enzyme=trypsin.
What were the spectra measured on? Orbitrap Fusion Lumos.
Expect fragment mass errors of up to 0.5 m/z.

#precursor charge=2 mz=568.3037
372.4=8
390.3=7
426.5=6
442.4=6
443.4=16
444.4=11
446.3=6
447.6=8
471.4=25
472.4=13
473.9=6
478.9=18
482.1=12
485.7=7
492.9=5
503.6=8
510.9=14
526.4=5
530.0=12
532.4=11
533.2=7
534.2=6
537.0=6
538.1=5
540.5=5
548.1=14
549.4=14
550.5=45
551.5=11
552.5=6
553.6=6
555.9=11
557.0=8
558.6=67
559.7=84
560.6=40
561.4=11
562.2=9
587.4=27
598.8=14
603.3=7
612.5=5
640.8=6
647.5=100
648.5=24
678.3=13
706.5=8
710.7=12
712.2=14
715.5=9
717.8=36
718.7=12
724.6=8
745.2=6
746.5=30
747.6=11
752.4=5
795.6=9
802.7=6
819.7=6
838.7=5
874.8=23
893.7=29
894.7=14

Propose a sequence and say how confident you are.
ELFVSGGALDK [0.99]

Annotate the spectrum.
372.4	b3-18
390.3	b3
446.3	y4
471.4	b4-18
559.7	parent-18^2
647.5	y7
648.5	y7+i
746.5	y8
747.6	y8+i
874.8	b9
893.7	y9
894.7	y9+i

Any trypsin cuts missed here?
No.

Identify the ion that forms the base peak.
The annotation at m/z 647.5 is y7, which stands for the last 7 residues (SGGALDK), charge 1+.

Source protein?
Peroxin/Ferlin domain-containing protein (SELMODRAFT_447723, D8T1T1), residues 181 to 191; the same sequence is also encoded elsewhere (other genes: 1).

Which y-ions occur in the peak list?
y4, y7, y8 and y9.